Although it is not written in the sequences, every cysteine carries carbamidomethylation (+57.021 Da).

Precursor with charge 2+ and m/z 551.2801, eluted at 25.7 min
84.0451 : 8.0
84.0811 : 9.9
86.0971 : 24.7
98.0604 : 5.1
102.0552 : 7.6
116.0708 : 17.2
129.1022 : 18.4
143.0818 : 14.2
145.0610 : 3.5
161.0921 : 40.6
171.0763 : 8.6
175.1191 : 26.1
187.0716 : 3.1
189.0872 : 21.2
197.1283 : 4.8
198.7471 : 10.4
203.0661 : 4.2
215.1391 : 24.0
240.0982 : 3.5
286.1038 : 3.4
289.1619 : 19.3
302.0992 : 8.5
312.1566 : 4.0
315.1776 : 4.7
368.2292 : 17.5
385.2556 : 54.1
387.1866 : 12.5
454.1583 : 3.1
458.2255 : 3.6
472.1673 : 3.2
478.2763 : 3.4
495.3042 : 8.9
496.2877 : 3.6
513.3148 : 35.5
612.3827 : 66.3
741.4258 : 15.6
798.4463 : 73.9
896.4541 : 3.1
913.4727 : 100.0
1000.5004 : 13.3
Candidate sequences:
- TSN(deam)GEVQPIR [99%]
Molecular formula: C45H76N14O18 | Share of listed intensity explained: 77% | Backbone bonds with an ion: 8 of 9 | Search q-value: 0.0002
Matched peaks:
ion	m/z
imm E-H2O	84.0451
imm L/I	86.0971
imm E	102.0552
a2	161.0921
b2-H2O	171.0763
y1	175.1191
internal GE	187.0716
b2	189.0872
internal SN(deam)	203.0661
b3-H2O	286.1038
internal N(deam)GE	302.0992
y3-NH3	368.2292
y3	385.2556
b5-H2O	472.1673
y4-H2O	495.3042
y4-NH3	496.2877
y4	513.3148
y5	612.3827
y6	741.4258
y7	798.4463
y8-NH3	896.4541
y8	913.4727
y9	1000.5004

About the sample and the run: Organism: Schistosoma mansoni. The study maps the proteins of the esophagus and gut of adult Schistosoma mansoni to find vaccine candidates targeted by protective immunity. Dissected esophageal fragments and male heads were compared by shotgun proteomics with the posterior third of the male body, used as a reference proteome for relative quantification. Conditions of this sample: material: esophageal fragment; time: adult, 45 days after mouse infection. Enzyme: trypsin.